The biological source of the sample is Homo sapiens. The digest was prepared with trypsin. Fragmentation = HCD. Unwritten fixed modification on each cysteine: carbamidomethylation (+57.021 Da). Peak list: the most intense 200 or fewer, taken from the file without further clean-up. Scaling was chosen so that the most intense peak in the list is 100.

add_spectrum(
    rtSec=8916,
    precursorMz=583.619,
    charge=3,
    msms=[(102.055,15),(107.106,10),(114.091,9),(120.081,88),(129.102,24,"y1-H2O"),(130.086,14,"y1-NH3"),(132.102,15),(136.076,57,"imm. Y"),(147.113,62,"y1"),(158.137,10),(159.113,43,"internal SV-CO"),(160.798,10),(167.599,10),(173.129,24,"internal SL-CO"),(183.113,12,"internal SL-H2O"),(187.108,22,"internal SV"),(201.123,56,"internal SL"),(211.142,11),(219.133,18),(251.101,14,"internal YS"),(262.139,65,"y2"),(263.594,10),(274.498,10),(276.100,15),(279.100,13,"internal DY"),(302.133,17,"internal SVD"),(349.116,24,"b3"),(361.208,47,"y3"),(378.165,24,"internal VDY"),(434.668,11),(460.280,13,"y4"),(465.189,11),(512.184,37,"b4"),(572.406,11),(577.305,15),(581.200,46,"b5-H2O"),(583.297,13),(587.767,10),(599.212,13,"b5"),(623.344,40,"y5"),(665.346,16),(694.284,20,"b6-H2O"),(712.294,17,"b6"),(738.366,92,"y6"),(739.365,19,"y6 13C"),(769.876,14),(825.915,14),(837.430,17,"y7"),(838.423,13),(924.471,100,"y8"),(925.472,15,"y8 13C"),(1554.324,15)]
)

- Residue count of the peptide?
  15 residues.

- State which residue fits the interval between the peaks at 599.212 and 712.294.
  gap=113.082; residue=leucine or isoleucine (L/I); residue mass=113.084

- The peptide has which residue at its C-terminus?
  Lysine, symbol K.

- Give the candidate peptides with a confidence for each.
  M(+15.99)SNYSLLSVDYVVDK
Probability: 0.99